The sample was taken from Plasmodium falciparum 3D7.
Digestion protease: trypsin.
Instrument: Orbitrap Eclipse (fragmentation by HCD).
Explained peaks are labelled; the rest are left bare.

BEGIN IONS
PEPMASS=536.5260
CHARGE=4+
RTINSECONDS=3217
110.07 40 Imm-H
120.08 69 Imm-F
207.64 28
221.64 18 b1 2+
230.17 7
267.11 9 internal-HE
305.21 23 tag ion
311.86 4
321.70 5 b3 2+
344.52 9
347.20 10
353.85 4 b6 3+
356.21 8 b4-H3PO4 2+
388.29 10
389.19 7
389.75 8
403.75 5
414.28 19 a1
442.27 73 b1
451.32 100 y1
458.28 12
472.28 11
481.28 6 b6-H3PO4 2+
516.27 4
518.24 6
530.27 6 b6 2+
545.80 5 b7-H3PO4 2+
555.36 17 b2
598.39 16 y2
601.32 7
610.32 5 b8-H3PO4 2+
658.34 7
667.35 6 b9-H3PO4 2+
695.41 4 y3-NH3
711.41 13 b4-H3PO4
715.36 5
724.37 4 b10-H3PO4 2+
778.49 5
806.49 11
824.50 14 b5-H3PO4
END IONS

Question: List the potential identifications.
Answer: [TMTpro]-HISS[Phospho]IHEENNFK[TMTpro], probability 0.85 / [TMTpro]-HIS[Phospho]SIHEENNFK[TMTpro], probability 0.15

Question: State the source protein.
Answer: Coronin (PF3D7_1251200, Q8I4S2), residues 568 to 579.

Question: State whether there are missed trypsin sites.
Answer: None.